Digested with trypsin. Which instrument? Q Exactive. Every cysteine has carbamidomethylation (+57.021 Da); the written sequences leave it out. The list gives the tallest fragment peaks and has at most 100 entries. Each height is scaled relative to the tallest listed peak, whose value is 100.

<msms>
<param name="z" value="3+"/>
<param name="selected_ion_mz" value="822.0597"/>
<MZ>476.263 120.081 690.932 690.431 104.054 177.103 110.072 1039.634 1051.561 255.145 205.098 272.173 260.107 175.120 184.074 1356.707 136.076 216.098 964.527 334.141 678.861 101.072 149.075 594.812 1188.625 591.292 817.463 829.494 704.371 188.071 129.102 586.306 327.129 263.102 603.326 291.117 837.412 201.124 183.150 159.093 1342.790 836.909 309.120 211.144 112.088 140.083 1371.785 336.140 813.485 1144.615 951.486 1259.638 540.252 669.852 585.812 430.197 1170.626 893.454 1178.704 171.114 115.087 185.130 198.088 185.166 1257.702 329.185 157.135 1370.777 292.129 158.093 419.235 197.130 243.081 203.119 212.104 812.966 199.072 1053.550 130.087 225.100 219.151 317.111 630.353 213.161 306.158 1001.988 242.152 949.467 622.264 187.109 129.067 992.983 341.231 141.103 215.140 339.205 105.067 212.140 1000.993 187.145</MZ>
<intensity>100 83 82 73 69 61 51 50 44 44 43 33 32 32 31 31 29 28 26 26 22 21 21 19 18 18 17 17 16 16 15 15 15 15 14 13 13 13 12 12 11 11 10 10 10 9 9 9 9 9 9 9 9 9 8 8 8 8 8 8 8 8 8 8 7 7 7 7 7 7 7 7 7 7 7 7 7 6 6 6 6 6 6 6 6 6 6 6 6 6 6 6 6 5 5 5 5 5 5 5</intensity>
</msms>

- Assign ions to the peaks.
  y1+ +R (175.120) | y2+ +P (272.173) | y3+ +F (419.235) | y4+ +G (476.263) | y5+ +D (591.292) | y6+ +L (704.371) | y7+ +L (817.463) | y8+ +F (964.527) | y9+ +S (1051.561) | y10+ +H (1188.625) | y10++ (594.812) | y11+ +A (1259.638) | y12+ +P (1356.707) | y12++ (678.861) | y15++ +SND (836.909) | y16++ +L (893.454) | y18++ +SQ (1000.993) | b2+ +GF (205.098) | b3+ +M (336.140) | y1-NH3+ (158.093) | y2-NH3+ (255.145) | y10-H2O+ (1170.626) | y10-H2O++ (585.812) | y10-NH3++ (586.306) | y12-H2O++ (669.852) | a2+ (177.103) | int QS-H2O (198.088) | int LS (201.124) | int QS (216.098) | int HS (225.100) | int QL (242.152) | int MQ (260.107) | int PAH (306.158) | int SND (317.111) | int NDP (327.129) | int SQL (329.185) | int LSND (430.197) | immonium Q (101.072) | immonium M (104.054) | immonium H (110.072) | immonium R-NH3 (112.088) | immonium F (120.081) | y15++ isotope (837.412)

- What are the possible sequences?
  GFMQSQLSNDPAHSFLLDGFPR
Conf.: confident

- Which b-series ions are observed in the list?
  b2 and b3.

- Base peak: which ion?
  Assignment for m/z 476.263: y4+, i.e. the last 4 residues (GFPR), charge 1+.

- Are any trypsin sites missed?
  None were missed.